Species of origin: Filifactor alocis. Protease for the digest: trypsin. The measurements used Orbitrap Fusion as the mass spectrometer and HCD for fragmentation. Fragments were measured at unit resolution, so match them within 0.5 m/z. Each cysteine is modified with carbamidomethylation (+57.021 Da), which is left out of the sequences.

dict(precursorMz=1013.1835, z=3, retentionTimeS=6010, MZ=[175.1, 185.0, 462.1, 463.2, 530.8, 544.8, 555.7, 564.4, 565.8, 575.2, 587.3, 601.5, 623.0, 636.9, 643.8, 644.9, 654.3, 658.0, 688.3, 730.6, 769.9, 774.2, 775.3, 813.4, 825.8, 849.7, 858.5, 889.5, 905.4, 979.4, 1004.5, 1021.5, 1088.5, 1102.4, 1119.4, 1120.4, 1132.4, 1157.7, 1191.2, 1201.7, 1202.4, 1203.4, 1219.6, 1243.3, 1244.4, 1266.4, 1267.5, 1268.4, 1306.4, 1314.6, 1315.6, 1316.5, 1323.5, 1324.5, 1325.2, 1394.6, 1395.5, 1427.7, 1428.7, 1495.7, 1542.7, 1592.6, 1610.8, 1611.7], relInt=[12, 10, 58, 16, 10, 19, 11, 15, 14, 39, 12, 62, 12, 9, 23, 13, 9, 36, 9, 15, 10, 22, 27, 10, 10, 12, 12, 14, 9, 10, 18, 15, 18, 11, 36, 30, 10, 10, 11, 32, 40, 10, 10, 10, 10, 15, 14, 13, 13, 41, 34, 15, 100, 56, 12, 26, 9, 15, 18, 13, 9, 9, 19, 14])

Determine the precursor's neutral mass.
3036.529 Da, where the mass equals 3 times (m/z − 1.00728).

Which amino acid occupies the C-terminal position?
R = arginine.

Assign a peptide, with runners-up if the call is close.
{"AIELHPIGPCLLIDTAGFDDNSILGTER": "confident, 99%"}

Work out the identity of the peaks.
1323.5 -> y12; 601.5 -> b11^2; 462.1 -> y4; 1324.5 -> y12 13C; 1314.6 -> b12; 575.2 -> y5; 1119.4 -> y10; 658.0 -> b12^2; 1315.6 -> b12 13C; 1201.7 -> b11; 1120.4 -> y10 13C; 775.3 -> y7; 1394.6 -> y13; 1610.8 -> y15; 544.8 -> b10^2; 1004.5 -> y9; 1088.5 -> b10; 463.2 -> y4 13C; 1427.7 -> b13 or y26^2; 1266.4 -> y11; 564.4 -> b5; 889.5 -> y8; 1611.7 -> y15 13C; 1267.5 -> y11 13C; 1495.7 -> y14; 175.1 -> y1; 1102.4 -> y10-17; 185.0 -> b2; 813.4 -> b8-18 or b15-18^2; 1132.4 -> y21^2 or b21^2; 1542.7 -> b14; 688.3 -> y6; 1395.5 -> y13 13C

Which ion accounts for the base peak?
At m/z 1323.5 the ion is y12, which denotes the last 12 residues (GFDDNSILGTER), charge 1+.